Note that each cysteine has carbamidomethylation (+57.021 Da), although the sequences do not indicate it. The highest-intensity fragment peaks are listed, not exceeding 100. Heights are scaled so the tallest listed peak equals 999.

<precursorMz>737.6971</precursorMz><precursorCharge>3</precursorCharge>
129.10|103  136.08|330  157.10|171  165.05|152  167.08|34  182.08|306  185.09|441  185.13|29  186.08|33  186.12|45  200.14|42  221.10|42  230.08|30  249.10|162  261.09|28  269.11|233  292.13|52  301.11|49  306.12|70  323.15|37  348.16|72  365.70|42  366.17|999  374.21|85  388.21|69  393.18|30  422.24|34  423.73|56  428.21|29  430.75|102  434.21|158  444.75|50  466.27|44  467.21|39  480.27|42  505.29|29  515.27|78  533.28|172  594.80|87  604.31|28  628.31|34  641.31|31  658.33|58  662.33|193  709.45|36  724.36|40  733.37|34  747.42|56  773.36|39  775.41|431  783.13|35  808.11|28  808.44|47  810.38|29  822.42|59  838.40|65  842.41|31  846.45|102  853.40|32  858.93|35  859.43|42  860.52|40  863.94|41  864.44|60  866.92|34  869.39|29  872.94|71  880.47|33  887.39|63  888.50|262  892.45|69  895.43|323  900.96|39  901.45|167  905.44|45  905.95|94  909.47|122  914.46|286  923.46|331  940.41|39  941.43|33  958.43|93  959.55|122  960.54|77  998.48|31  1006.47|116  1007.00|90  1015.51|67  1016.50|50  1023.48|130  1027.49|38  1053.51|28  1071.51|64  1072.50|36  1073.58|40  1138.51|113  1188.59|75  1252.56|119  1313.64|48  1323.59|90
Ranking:
1) [Gln->pyro-Glu]-QHGKVEIIANDQGNRTTPSY - confident
Mass error: -1.0 ppm
Intensity explained: 68%
Cleavages seen: 18 of 19
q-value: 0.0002
Observed mass: 2210.069 Da
Order not fixed by the main ion series: Q1-H2
Identified fragments:
136.08 Imm-Y
157.10 internal-PS-CO
167.08 internal-PS-H2O
182.08 y1
185.09 internal-PS
185.13 internal-IA
186.12 internal-GK
221.10 a2
230.08 internal-ND
249.10 b2
269.11 y2
301.11 internal-AND
306.12 b3
348.16 y3-H2O
366.17 y3
388.21 b7^2
434.21 b4
444.75 b8^2
467.21 y4
480.27 b9^2
505.29 a5
515.27 b5-H2O
533.28 b5
594.80 b11^2
662.33 b6
724.36 y6
747.42 a7
775.41 b7
822.42 b15^2
838.40 y7
863.94 b16-H2O^2
864.44 b16-H2O^2 13C
872.94 b16^2
888.50 b8
895.43 y8
914.46 b17-H2O^2
923.46 b17^2
1015.51 b19^2
1023.48 y9
1073.58 b10
1138.51 y10
1188.59 b11
1252.56 y11
1323.59 y12

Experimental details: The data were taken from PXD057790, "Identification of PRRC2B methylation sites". Source species: Homo sapiens. Recorded for this sample: strain: HEK 293T; extract: chymotrypsin digest. The protease used was chymotrypsin. Fragmentation: HCD; instrument: Q Exactive.